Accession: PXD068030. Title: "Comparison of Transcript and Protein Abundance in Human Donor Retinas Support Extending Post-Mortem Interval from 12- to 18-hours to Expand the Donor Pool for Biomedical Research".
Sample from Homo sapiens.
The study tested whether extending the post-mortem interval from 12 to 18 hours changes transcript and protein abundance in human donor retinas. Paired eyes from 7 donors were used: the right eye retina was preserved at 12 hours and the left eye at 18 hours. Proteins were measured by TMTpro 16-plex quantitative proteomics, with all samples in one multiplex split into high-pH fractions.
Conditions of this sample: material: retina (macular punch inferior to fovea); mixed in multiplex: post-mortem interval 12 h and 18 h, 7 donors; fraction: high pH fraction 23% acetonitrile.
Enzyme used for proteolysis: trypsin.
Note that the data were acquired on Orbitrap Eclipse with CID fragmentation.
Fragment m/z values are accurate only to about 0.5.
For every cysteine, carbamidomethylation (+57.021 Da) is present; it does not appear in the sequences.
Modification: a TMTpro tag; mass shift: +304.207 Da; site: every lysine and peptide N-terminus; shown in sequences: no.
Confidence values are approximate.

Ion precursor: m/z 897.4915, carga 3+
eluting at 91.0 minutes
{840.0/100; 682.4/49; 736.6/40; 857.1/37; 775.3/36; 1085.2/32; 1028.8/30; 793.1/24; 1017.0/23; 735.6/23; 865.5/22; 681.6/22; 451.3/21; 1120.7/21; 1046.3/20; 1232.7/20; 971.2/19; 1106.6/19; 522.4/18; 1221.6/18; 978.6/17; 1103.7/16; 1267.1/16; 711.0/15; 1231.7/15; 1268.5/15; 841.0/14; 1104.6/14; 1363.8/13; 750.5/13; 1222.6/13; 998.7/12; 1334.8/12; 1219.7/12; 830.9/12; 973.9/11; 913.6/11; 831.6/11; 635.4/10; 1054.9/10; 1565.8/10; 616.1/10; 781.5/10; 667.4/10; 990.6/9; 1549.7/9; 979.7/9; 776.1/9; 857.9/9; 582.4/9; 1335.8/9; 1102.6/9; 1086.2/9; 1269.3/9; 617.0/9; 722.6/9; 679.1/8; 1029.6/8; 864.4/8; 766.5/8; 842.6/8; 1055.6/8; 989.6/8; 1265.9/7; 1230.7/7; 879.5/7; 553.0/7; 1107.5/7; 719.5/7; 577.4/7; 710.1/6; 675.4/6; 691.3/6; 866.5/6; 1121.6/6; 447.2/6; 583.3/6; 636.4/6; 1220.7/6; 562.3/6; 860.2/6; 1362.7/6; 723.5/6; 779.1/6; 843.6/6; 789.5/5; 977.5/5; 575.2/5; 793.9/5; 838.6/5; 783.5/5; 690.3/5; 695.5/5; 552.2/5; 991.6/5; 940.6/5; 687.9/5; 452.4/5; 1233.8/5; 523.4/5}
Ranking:
#1 AMEVEIEDLHLQIDDIAK (confidence 99%)
Molecular formula: C106[13C]14H198N24[15N]4O38S; Precursor error: +1.2 ppm; Cleavages seen: 11 of 17; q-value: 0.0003; From protein: Unconventional myosin-XVIIIa (MYO18A, Q92614); Protein's organism: Homo sapiens
Fragment matches:
451.3	y1
452.4	y1 isotope
522.4	y2
523.4	y2 isotope
635.4	y3
679.1	y9++
735.6	y10++
736.6	b10++
750.5	y4
793.1	y11++ or b11++
857.1	b12++
864.4	b5
865.5	y5
866.5	y5 isotope
913.6	b13++
971.2	b14++
977.5	b6
978.6	y6
979.7	y6 isotope
1028.8	b15++
1085.2	b16++
1106.6	y7 or b7
1120.7	b17++
1219.7	y8
1220.7	y8 isotope
1221.6	b8
1222.6	b8 isotope
1334.8	b9
1335.8	b9 isotope